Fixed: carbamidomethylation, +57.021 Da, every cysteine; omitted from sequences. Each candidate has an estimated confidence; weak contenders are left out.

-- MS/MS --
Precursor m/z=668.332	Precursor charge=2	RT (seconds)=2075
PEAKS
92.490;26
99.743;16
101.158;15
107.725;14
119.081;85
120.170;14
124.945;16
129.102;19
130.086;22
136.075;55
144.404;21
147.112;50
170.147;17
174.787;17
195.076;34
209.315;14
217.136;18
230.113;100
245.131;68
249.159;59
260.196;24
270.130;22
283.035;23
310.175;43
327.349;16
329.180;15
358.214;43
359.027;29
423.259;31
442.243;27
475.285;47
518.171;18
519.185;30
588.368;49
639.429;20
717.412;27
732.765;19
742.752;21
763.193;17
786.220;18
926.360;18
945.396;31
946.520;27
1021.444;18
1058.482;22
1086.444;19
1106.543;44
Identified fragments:
y1 +K 147.112
y2 +L 260.196
y4 +SQ 475.285
y5 +I 588.368
y6 +E 717.412
y8 +TQ 946.520
y9 +C 1106.543
b2 +TQ 230.113
y1-H2O 129.102
y1-NH3 130.086
int ISQ 329.180
int CTQE 519.185
Interpretation: TQCTQEISQLK
Estimated probability: 0.99
Formula: C54H94N16O21S; Monoisotopic mass: 1334.6500 Da; Explained intensity: 33%; Bonds covered: 7 of 10; Source protein: Desmoplakin (DSP, A0A671Y523); Protein's organism: Sparus aurata; Neutral mass: 1334.649 Da; Residues the ladder does not order: T1-Q2, T4-Q5, S8-Q9

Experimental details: Sample organism: Sparus aurata. For digestion, trypsin was used. Spectrometer: Q Exactive.